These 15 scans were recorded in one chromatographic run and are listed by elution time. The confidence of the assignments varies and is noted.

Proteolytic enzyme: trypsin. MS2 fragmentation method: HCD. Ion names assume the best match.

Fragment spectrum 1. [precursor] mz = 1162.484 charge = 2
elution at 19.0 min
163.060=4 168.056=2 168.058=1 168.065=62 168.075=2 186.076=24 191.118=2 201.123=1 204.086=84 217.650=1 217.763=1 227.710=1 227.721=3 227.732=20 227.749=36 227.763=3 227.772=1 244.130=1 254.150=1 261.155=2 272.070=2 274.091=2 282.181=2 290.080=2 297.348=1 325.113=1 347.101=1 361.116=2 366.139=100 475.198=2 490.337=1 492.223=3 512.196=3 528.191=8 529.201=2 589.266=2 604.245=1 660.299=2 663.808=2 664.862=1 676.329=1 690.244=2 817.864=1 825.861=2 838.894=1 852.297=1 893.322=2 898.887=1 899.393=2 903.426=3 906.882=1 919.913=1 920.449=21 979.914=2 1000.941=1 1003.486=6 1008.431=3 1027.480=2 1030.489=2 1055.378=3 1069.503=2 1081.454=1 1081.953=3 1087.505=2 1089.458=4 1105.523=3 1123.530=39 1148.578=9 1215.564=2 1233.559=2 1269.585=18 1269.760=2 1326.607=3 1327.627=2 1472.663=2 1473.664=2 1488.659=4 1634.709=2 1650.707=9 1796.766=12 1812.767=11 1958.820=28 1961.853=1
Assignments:
366.139	ox HexHexNAc
204.086	ox HexNAc
168.065	ox HexNAc-2H2O
1123.530	Y1
186.076	ox HexNAc-H2O
920.449	Y0
1269.585	Y1+Fuc
1812.767	Y5
1650.707	Y4
528.191	ox Hex2HexNAc
1488.659	Y3
1326.607	Y2
492.223	y4
512.196	ox HexHexNAcFuc
290.080	EC(cam) internal
475.198	y4-NH3
282.181	b3-H2O
1473.664	Y2+Fuc 13C
272.070	EC(cam)-H2O internal
589.266	b5
261.155	y2
825.861	Y4^2+
1472.663	Y2+Fuc
361.116	EC(cam)A internal
663.808	Y2^2+
660.299	b6
906.882	Y5^2+
201.123	b2
604.245	y5-NH3
244.130	y2-NH3
Proposed peptides:
1. LSVEC(cam)AN(HexNAc3Hex4Fuc1)K | very likely
Explained intensity: 68% | Residues whose order the peaks leave open: L1-S2, V3-E4, N7-K8

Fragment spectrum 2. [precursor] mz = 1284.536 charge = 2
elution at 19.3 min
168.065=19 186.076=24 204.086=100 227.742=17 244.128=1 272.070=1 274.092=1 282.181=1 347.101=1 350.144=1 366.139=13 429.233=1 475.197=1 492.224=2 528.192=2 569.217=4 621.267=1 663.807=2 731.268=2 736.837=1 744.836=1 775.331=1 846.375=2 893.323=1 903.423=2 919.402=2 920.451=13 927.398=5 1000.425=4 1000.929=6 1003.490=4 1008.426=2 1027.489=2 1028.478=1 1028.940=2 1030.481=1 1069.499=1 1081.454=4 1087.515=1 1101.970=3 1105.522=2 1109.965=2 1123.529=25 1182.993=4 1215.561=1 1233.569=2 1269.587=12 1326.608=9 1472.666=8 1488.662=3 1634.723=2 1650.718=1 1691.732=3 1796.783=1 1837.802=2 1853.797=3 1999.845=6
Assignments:
204.086	ox HexNAc
1123.529	Y1
186.076	ox HexNAc-H2O
168.065	ox HexNAc-2H2O
366.139	ox HexHexNAc
920.451	Y0
1269.587	Y1+Fuc
1326.608	Y2
1472.666	Y2+Fuc
1488.662	Y3
528.192	ox Hex2HexNAc
663.807	Y2^2+
492.224	y4
429.233	b4
736.837	Y2+Fuc^2+
744.836	Y3^2+
475.197	y4-NH3
621.267	y5
1650.718	Y4
244.128	y2-NH3
282.181	b3-H2O
Proposed peptides:
1. LSVEC(cam)AN(HexNAc5Hex3Fuc1)K | very likely
Explained intensity: 71% | Residues whose order the peaks leave open: L1-V3, C5-K8

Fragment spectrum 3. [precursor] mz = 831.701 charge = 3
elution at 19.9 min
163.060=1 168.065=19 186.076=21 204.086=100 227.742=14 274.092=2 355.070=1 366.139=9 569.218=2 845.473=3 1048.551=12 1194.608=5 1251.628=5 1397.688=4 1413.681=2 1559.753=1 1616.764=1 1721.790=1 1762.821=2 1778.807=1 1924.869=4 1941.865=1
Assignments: -
Proposed peptides: unknown

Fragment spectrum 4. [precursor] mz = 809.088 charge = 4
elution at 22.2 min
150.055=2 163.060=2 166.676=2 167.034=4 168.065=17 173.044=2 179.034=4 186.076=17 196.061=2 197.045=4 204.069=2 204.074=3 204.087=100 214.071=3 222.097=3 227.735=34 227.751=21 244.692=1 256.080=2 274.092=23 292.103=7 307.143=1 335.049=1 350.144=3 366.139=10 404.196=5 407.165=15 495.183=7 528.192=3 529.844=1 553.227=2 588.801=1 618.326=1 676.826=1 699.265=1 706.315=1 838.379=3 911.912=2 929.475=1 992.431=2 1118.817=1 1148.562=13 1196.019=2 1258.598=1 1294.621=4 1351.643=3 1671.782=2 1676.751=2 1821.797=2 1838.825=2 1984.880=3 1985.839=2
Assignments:
204.087	ox HexNAc
274.092	ox NeuAc-H2O
186.076	ox HexNAc-H2O
168.065	ox HexNAc-2H2O
1148.562	Y1
366.139	ox HexHexNAc
292.103	ox NeuAc
404.196	y3
1294.621	Y1+Fuc
528.192	ox Hex2HexNAc
1351.643	Y2
838.379	Y4^2+
618.326	y5
307.143	y2
Proposed peptides:
1. GGNVTLPC(cam)K plus an N-glycan near 2288 Da; its composition is open | very likely

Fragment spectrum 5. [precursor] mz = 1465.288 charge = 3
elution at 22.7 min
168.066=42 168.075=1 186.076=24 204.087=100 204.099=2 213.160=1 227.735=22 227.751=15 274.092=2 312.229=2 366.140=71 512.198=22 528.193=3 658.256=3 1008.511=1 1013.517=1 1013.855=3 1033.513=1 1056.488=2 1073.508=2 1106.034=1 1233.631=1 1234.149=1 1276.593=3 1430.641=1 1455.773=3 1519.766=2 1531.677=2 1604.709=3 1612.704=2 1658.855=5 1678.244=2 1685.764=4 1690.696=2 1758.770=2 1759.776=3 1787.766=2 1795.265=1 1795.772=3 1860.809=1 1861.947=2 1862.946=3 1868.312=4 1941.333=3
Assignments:
204.087	ox HexNAc
366.140	ox HexHexNAc
168.066	ox HexNAc-2H2O
186.076	ox HexNAc-H2O
512.198	ox HexHexNAcFuc
1658.855	Y1
1455.773	Y0
528.193	ox Hex2HexNAc
1862.946	Y2 13C
274.092	ox NeuAc-H2O
1073.508	y10
1056.488	y10-NH3
1861.947	Y2
312.229	b3
213.160	b2
Proposed peptides:
1. VLVAPPSEEANTTK with an N-glycan of about 2936 Da, composition not settled, taking the precursor as the M+2 isotope peak | very likely

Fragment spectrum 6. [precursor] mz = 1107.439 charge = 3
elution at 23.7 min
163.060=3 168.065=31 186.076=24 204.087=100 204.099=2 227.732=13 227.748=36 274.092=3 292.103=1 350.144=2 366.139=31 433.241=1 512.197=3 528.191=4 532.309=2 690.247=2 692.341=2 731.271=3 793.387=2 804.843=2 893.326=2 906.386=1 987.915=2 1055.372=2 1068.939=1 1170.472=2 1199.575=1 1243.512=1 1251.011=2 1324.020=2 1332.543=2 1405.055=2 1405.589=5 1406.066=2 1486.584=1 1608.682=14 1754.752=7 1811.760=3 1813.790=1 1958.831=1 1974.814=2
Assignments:
204.087	ox HexNAc
366.139	ox HexHexNAc
168.065	ox HexNAc-2H2O
186.076	ox HexNAc-H2O
1608.682	Y1
1754.752	Y1+Fuc
1405.589	Y0
528.191	ox Hex2HexNAc
1811.760	Y2
512.197	ox HexHexNAcFuc
692.341	y6
804.843	Y1^2+
532.309	y5
793.387	y7
433.241	y4
906.386	Y2^2+
Proposed peptides:
1. DYGNYTC(cam)VATNK carrying about 1915 Da of N-glycan of unsettled composition | very likely

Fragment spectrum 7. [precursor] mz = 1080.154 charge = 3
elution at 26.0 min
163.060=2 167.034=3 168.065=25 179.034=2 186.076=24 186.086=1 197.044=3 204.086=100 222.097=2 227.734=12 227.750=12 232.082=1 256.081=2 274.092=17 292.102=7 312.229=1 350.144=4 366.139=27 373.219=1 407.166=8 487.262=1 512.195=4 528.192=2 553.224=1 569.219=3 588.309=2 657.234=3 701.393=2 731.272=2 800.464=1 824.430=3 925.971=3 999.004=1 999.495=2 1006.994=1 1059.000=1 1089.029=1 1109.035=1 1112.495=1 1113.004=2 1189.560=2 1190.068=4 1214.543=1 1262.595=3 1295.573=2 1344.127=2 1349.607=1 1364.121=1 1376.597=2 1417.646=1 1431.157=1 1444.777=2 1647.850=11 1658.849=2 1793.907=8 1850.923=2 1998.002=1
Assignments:
204.086	ox HexNAc
366.139	ox HexHexNAc
168.065	ox HexNAc-2H2O
186.076	ox HexNAc-H2O
1647.850	Y1
1793.907	Y1+Fuc
512.195	ox HexHexNAcFuc
824.430	Y1^2+
925.971	Y2^2+
528.192	ox Hex2HexNAc
1444.777	Y0
1850.923	Y2
701.393	y6
588.309	y5
373.219	y3
800.464	y7
186.086	b2
1006.994	Y3^2+
487.262	y4
999.004	Y2+Fuc^2+
Proposed peptides:
1. ANSTGTLVITNPTR, glycosylated (about 1794 Da of glycan, composition uncertain) | very likely

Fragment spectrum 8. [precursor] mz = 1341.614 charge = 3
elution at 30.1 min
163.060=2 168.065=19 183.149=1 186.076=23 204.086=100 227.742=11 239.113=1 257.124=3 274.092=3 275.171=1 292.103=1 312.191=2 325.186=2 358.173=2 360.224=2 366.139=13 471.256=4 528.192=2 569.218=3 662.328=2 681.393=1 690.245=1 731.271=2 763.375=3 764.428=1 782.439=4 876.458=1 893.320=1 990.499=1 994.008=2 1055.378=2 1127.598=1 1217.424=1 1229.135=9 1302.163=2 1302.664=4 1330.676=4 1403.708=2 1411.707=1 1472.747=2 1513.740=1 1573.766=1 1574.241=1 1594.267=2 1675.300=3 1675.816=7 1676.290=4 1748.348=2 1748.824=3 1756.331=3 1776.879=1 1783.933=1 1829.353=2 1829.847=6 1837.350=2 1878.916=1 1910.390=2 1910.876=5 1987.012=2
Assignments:
204.086	ox HexNAc
186.076	ox HexNAc-H2O
168.065	ox HexNAc-2H2O
366.139	ox HexHexNAc
1229.135	Y1^2+
1302.664	Y1+Fuc^2+ 13C
471.256	b4
1330.676	Y2^2+
782.439	b7
763.375	y6
257.124	QQ internal
1302.163	Y1+Fuc^2+
1472.747	y13
528.192	ox Hex2HexNAc
325.186	b3-H2O
662.328	y5
312.191	PLT internal
1403.708	Y2+Fuc^2+
358.173	TQQ internal
1127.598	Y0^2+
764.428	b7-H2O
275.171	y2
1411.707	Y3^2+
990.499	y8
681.393	b6
876.458	y7
1783.933	y16
Proposed peptides:
1. ITQQPLTPASQVNLTC(cam)QVQK, glycosylated (about 1769 Da of glycan, composition uncertain) | very likely

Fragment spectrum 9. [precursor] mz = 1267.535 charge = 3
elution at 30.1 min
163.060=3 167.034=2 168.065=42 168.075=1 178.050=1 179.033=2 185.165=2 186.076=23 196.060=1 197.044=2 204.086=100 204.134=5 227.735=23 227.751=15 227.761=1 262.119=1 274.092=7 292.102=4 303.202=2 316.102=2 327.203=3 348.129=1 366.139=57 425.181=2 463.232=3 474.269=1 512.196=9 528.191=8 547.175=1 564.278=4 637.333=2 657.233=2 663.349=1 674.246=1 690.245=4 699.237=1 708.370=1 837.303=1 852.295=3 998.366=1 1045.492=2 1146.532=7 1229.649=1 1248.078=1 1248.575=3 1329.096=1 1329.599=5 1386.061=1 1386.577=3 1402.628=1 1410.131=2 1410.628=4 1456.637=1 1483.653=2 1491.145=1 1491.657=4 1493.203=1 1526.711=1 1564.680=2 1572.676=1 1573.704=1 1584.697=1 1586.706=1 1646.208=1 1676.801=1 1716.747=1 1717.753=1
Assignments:
204.086	ox HexNAc
366.139	ox HexHexNAc
168.065	ox HexNAc-2H2O
186.076	ox HexNAc-H2O
512.196	ox HexHexNAcFuc
528.191	ox Hex2HexNAc
1146.532	Y1^2+
204.134	y2
1410.628	Y4^2+ 13C
564.278	y5
327.203	b3
1248.575	Y2^2+ 13C
463.232	y4
425.181	NFY internal
303.202	y3
185.165	a2
637.333	b5
1410.131	Y4^2+
262.119	NF internal
474.269	b4
708.370	b6
663.349	y6
1248.078	Y2^2+
1329.096	Y3^2+
1491.145	Y5^2+
Proposed peptides:
1. VINFYAGANQSM(ox)NVTC(cam)VGK carrying about 1712 Da of N-glycan of unsettled composition | very likely

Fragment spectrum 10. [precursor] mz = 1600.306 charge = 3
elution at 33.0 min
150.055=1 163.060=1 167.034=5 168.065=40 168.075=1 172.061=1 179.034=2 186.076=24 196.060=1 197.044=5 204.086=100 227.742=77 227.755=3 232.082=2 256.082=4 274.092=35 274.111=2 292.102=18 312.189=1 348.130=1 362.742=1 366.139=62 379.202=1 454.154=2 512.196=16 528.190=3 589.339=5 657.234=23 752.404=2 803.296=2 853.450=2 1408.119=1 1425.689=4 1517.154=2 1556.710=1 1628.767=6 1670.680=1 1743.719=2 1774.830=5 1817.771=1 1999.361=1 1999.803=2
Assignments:
204.086	ox HexNAc
366.139	ox HexHexNAc
168.065	ox HexNAc-2H2O
274.092	ox NeuAc-H2O
186.076	ox HexNAc-H2O
657.234	ox HexHexNAcNeuAc
292.102	ox NeuAc
512.196	ox HexHexNAcFuc
1628.767	Y1
589.339	y5
1774.830	Y1+Fuc
1425.689	Y0
528.190	ox Hex2HexNAc
752.404	y6
853.450	y7
312.189	PLT internal
379.202	y3
Proposed peptides:
1. N(HexNAc6Hex7Fuc1NeuAc3)ESLETYPLTMK selected as M+1 | very likely
Explained intensity: 74% | Residues whose order the peaks leave open: N1-E5, P8-L9, T10-K12

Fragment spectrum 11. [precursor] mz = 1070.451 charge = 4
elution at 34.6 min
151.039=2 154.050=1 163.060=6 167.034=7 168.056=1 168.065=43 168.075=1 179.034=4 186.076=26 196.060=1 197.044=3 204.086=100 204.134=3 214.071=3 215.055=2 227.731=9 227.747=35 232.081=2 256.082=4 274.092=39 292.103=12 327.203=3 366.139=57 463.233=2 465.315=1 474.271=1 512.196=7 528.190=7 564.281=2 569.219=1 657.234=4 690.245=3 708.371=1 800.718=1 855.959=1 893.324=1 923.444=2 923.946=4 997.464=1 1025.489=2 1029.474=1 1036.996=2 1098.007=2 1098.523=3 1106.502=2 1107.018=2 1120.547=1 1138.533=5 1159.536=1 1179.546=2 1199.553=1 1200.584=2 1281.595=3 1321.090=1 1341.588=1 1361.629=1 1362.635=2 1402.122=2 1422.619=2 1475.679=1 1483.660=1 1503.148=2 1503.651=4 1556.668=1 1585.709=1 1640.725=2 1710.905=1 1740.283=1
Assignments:
204.086	ox HexNAc
366.139	ox HexHexNAc
168.065	ox HexNAc-2H2O
274.092	ox NeuAc-H2O
186.076	ox HexNAc-H2O
292.103	ox NeuAc
528.190	ox Hex2HexNAc
512.196	ox HexHexNAcFuc
1138.533	Y1^2+
657.234	ox HexHexNAcNeuAc
327.203	b3
204.134	y2
564.281	y5
1402.122	Y4^2+
463.233	y4
1036.996	Y0^2+
1106.502	y10-NH3
474.271	b4
708.371	b6
Proposed peptides:
1. VINFYAGANQSMNVTC(cam)VGK with an N-glycan of about 2206 Da, composition not settled | very likely

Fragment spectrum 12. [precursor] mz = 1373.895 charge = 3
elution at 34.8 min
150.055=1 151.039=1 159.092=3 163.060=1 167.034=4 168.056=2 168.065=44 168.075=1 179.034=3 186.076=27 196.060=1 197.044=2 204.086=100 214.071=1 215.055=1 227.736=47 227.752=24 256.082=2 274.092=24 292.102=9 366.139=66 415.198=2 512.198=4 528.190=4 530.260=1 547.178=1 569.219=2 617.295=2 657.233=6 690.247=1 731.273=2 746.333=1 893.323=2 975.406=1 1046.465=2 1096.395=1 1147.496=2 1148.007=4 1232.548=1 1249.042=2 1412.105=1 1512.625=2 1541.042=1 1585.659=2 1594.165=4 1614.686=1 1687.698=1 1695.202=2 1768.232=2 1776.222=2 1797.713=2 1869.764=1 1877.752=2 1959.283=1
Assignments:
204.086	ox HexNAc
366.139	ox HexHexNAc
168.065	ox HexNAc-2H2O
186.076	ox HexNAc-H2O
1148.007	Y1^2+ 13C
528.190	ox Hex2HexNAc
159.092	imm(W)
1249.042	Y2^2+
617.295	y5
415.198	b3
1147.496	Y1^2+
975.406	y8
1232.548	y11
530.260	y4
746.333	y6
Proposed peptides:
1. LDWLGNC(cam)SGLNDESYGYK carrying about 2029 Da of N-glycan of unsettled composition | very likely

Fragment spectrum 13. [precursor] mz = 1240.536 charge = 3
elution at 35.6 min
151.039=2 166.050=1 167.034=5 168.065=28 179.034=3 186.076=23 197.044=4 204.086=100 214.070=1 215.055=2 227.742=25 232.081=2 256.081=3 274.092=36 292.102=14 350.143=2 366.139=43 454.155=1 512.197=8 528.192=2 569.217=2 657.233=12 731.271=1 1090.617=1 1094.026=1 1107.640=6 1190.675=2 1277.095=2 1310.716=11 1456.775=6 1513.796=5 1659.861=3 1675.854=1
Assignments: -
Proposed peptides: unknown

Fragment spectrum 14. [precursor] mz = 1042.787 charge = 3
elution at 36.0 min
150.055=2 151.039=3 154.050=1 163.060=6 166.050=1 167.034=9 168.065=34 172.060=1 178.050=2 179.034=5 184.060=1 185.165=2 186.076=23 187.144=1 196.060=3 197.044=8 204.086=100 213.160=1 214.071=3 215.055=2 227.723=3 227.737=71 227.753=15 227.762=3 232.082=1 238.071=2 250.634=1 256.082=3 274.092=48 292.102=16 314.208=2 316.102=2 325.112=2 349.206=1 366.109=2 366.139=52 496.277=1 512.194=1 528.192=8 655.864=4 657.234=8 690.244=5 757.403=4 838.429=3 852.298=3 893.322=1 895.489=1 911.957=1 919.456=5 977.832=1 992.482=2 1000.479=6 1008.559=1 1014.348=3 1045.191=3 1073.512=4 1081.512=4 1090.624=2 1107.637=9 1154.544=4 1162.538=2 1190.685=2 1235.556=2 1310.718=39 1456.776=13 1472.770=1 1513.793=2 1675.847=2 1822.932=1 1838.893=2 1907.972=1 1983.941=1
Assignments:
204.086	ox HexNAc
366.139	ox HexHexNAc
274.092	ox NeuAc-H2O
1310.718	Y1
168.065	ox HexNAc-2H2O
186.076	ox HexNAc-H2O
292.102	ox NeuAc
1456.776	Y1+Fuc
1107.637	Y0
657.234	ox HexHexNAcNeuAc
528.192	ox Hex2HexNAc
1000.479	Y5^2+
919.456	Y4^2+
757.403	Y2^2+
655.864	Y1^2+
838.429	Y3^2+
185.165	a2
1513.793	Y2
1675.847	Y3
314.208	b3
213.160	b2
895.489	y8
512.194	ox HexHexNAcFuc
1008.559	y9
349.206	y3
496.277	y4
Proposed peptides:
1. VLTLAN(HexNAc3Hex6Fuc1NeuAc1)FTTK | very likely
Explained intensity: 66% | Residues whose order the peaks leave open: L4-N6, T8-K10

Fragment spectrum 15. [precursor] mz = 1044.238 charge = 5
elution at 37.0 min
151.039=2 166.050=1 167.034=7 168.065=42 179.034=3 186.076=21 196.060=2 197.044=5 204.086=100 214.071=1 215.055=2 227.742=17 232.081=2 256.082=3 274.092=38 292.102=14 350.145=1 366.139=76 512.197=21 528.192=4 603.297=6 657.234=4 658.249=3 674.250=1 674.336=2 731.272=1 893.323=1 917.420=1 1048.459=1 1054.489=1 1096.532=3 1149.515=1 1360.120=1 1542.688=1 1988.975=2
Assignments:
204.086	ox HexNAc
366.139	ox HexHexNAc
168.065	ox HexNAc-2H2O
274.092	ox NeuAc-H2O
512.197	ox HexHexNAcFuc
186.076	ox HexNAc-H2O
292.102	ox NeuAc
603.297	y5
528.192	ox Hex2HexNAc
657.234	ox HexHexNAcNeuAc
1096.532	Y1^2+
674.336	y6
1988.975	Y0
917.420	y8
1149.515	y10
1360.120	Y4^2+
1048.459	y9
Proposed peptides:
1. AVISLLNETMNEAPEETK with an N-glycan of about 3227 Da, composition not settled, taking the precursor as the M+1 isotope peak | very likely